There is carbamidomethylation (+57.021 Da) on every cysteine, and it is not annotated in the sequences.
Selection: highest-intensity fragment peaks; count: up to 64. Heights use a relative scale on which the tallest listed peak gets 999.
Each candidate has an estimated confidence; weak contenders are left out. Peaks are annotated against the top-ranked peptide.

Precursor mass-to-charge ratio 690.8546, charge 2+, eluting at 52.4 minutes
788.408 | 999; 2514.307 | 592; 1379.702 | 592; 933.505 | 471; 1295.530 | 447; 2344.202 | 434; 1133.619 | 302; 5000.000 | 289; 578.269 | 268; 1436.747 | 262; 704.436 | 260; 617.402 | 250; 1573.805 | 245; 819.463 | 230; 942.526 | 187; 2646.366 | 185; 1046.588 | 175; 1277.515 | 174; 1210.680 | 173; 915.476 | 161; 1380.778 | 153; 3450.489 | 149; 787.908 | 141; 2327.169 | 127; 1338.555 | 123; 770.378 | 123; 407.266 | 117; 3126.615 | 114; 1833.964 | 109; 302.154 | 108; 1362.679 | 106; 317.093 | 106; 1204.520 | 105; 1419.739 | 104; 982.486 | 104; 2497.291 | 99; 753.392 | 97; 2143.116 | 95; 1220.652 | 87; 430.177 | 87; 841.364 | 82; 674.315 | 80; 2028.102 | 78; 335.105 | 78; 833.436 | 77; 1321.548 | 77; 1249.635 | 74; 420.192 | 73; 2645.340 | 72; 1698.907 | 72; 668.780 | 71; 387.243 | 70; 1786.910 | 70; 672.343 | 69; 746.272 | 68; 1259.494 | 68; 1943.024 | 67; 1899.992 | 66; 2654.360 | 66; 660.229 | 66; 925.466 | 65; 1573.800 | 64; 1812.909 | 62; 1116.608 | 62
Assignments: y3 at 407.266, y5 at 617.402, y6 at 704.436, y7 at 819.463, y8 at 933.505, y9 at 1046.588, y10 at 1133.619, y11 at 1220.652, b3 at 335.105, b3-H2O at 317.093, b4-H2O at 430.177, b6-NH3 at 660.229, b7-H2O at 746.272
Putative IDs:
- CSSLNDSPLFIK, fairly high, 90%
Calculated monoisotopic mass: 1379.6755 Da | Share of listed intensity explained: 22% | Bonds covered: 8 of 11 | Observed mass: 1379.695 Da

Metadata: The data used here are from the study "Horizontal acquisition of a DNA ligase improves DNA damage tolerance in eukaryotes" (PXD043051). In terms of species, the sample is from Adineta vaga. Sample conditions: material: whole animal soluble protein extract. Digestion was done with trypsin. The instrument was timsTOF Pro.